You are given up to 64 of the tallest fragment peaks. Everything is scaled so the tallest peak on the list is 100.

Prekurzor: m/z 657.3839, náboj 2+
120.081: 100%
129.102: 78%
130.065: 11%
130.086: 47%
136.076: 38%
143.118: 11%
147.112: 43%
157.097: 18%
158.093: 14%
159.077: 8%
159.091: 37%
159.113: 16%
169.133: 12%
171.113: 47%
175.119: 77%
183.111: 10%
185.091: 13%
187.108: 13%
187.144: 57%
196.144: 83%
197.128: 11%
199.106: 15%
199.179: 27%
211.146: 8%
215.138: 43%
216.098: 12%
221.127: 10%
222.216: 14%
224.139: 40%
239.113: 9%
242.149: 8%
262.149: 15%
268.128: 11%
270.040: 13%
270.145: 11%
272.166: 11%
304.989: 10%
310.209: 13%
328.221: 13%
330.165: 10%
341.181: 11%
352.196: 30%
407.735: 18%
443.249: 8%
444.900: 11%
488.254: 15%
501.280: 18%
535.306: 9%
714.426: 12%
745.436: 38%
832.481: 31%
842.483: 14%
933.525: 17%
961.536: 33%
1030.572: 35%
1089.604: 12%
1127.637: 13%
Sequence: LGLPTSPLSSTLK
Assignment confidence: 99%
Chemical formula: C59H104N14O19
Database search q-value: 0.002
From protein: Centrosomal protein of 135 kDa (Cep135, Q6P5D4)
Location: 1117-1129
Protein's organism: Mus musculus
Observed mass: 1312.753 Da
Order not shown by the fragments: L1-G2, P7-L8, S9-L12
Fragment assignments: 129.102 y1-18 | 130.086 y1-17 | 143.118 a2 | 147.112 y1 | 171.113 b2 | 407.735 y8-18^2 | 535.306 y5 | 745.436 y7 | 832.481 y8 | 933.525 y9 | 1030.572 y10

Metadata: This sample is of Mus musculus origin. Sample details: material: male germ cells; fraction: fraction 5. enzyme=trypsin. The fragmentation method was HCD, and the measurements were made on Q Exactive HF.